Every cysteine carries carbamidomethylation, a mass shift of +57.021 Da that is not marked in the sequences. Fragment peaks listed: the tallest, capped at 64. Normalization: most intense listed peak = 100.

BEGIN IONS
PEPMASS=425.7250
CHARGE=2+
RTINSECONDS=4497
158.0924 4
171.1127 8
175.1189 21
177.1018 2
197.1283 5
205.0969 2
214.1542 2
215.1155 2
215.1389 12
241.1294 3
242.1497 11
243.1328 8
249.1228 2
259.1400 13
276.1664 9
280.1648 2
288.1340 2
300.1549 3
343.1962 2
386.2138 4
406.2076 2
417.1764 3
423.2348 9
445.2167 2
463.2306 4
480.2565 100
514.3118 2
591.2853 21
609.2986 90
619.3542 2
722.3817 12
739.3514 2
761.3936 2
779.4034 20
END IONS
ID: AGLEGFTR
Chance of being right: 99%
Competing matches: none close
Chemical formula: C37H59N11O12 | Intensity explained: 93% | Bonds covered: 7 of 7 | From protein: 3-oxoacyl-[acyl-carrier-protein] reductase FabG (fabG, O54438) | Organism: Pseudomonas aeruginosa | Precursor neutral mass: 849.435 Da | Order not fixed by the main ion series: none
Fragment ions:
- 175.1189: y1+
- 276.1664: y2+
- 423.2348: y3+
- 480.2565: y4+
- 609.2986: y5+
- 722.3817: y6+
- 779.4034: y7+
- 242.1497: b3+
- 158.0924: y1-NH3+
- 259.1400: y2-NH3+
- 406.2076: y3-NH3+
- 463.2306: y4-NH3+
- 591.2853: y5-H2O+
- 761.3936: y7-H2O+
- 214.1542: a3+
- 171.1127: int. GL
- 177.1018: int. GF-CO
- 205.0969: int. GF
- 215.1389: int. LE-CO
- 243.1328: int. LE
- 249.1228: int. FT
- 300.1549: int. GLE

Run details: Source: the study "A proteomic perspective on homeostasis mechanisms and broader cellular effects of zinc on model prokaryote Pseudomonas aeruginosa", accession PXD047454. The biological material was derived from Pseudomonas aeruginosa PAO1. Cell pellets lysed in HEPES/SDS, benzonase, DTT/iodoacetamide, magnetic bead (SP3-like) clean-up, trypsin digestion; C18 nanoLC 240-min gradient on Q Exactive, DDA top10 and DIA 24 m/z windows. Recorded for this sample: material: cells; medium: M9 minimal medium; time: 16 h (mid-log phase). The peptides result from digestion with trypsin. Source instrument: Q Exactive.